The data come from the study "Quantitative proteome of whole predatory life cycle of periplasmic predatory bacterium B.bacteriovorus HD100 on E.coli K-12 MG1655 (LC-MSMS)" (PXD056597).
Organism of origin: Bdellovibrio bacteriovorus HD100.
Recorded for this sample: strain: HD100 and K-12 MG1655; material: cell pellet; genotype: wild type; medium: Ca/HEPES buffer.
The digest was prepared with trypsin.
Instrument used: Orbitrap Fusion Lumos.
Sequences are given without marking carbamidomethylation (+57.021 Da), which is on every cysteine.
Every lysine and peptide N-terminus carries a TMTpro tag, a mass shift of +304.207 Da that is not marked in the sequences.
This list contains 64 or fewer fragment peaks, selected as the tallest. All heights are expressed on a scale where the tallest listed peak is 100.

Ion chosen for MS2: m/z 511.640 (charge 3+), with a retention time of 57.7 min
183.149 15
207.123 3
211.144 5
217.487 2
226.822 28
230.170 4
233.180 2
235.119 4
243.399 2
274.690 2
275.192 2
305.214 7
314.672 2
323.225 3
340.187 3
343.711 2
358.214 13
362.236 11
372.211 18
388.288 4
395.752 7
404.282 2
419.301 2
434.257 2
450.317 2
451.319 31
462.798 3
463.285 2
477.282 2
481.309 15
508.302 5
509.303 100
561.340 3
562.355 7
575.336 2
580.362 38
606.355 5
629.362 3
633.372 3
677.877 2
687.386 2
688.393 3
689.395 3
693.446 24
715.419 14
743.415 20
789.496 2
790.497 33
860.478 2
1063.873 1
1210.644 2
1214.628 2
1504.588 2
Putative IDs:
1. GFPHPLEK	0.99
Mods: only the fixed ones | Elemental formula: C60[13C]14H115N13[15N]4O17 | Monoisotopic mass: 1531.9008 Da | Cleavages seen: 7 of 7 | Precursor neutral mass: 1531.898 Da
Peak annotations:
- y1 +K, 451.319
- y2 +E, 580.362
- y3 +L, 693.446
- y4 +P, 790.497
- y4 2+, 395.752
- b1 +G, 362.236
- b2 +F, 509.303
- b3 +P, 606.355
- b4 +H, 743.415
- b4 2+, 372.211
- b6 2+ +PL, 477.282
- y2-H2O, 562.355
- a2, 481.309
- a4, 715.419
- internal PL-CO, 183.149
- internal PH-CO, 207.123
- internal PL, 211.144
- internal PH, 235.119
- internal PLE, 340.187
- whole tag, 305.214